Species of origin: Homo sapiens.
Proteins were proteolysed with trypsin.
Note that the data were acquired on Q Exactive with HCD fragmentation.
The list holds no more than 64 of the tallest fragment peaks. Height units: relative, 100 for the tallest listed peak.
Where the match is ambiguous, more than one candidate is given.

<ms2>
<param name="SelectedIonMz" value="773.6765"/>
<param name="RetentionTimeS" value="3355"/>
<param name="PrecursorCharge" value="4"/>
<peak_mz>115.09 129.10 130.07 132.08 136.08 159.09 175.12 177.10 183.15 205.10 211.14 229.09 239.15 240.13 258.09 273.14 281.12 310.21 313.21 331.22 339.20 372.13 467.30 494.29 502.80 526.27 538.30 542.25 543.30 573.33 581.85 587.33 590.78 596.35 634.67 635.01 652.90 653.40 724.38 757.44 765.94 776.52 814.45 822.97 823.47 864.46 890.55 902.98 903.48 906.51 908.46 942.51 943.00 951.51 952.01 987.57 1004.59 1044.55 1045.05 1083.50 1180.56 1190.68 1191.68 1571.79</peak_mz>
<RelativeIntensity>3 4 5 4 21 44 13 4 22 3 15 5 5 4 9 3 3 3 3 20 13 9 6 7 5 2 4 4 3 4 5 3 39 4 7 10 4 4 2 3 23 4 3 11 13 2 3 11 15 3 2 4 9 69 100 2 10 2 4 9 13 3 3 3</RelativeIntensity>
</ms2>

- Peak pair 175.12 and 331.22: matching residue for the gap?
  The gap amounts to 156.10; the matching residue is arginine (R) at residue mass 156.10.

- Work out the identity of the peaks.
  175.12 y1; 331.22 y2; 543.30 y4; 596.35 y10²⁺; 652.90 y11²⁺; 765.94 y13²⁺; 822.97 y14²⁺; 902.98 y15²⁺; 951.51 y16²⁺; 634.67 y16³⁺; 1044.55 y17²⁺; 211.14 b2; 339.20 b3; 467.30 b4; 890.55 b8; 1004.59 b9; 502.80 b9²⁺; 1190.68 b10; 724.38 b12²⁺; 313.21 y2-H2O; 526.27 y4-NH3; 757.44 y13-NH3²⁺; 814.45 y14-NH3²⁺; 942.51 y16-H2O²⁺; 943.00 y16-NH3²⁺; 987.57 b9-NH3; 494.29 b9-NH3²⁺; 587.33 b10-NH3²⁺; 183.15 a2; 229.09 int NN; 258.09 int PC(+57.02); 310.21 int PLV; 372.13 int PC(+57.02)N; 538.30 int PLVNN; 159.09 imm W; 635.01 y16³⁺ M+1; 653.40 y11²⁺ M+1; 823.47 y14²⁺ M+1; 903.48 y15²⁺ M+1; 952.01 y16²⁺ M+1; 1045.05 y17²⁺ M+1; 1191.68 b10 M+1

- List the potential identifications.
  PLQKPLVNNWPC(+57.02)NPELTLIAHLPDRR
Chance of being right: 99%
Other candidates: -

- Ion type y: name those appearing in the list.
  y1, y2, y4, y10, y11, y13, y14, y15, y16 and y17.